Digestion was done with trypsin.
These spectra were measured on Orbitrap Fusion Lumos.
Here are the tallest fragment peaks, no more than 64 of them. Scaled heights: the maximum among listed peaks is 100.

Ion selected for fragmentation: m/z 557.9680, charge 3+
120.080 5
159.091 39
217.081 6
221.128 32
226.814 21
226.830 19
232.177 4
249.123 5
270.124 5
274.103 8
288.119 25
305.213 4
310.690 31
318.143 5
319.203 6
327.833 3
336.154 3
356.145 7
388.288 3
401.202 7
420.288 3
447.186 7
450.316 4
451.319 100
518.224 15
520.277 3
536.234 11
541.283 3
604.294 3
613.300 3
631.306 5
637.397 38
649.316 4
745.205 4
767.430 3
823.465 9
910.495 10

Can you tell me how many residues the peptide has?
A total of 12 residues.

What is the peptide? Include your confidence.
TFSEAIISGEWK(tmtpro)
Estimated confidence: 0.99

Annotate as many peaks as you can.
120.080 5 imm F
159.091 39 imm W
217.081 6 internal-SE
221.128 32 a2
226.814 21 unassigned
226.830 19 unassigned
232.177 4 unassigned
249.123 5 b2
270.124 5 unassigned
274.103 8 internal-SGE
288.119 25 internal-SEA
305.213 4 cleaved tag
310.690 31 y2-NH3^2
318.143 5 b3-H2O
319.203 6 y2^2
327.833 3 unassigned
336.154 3 b3
356.145 7 unassigned
388.288 3 unassigned
401.202 7 internal-SEAI
420.288 3 unassigned
447.186 7 b4-H2O
450.316 4 unassigned
451.319 100 y1
518.224 15 b5-H2O
520.277 3 unassigned
536.234 11 b5
541.283 3 unassigned
604.294 3 unassigned
613.300 3 unassigned
631.306 5 b6-H2O
637.397 38 y2
649.316 4 b6
745.205 4 unassigned
767.430 3 unassigned
823.465 9 y4
910.495 10 y5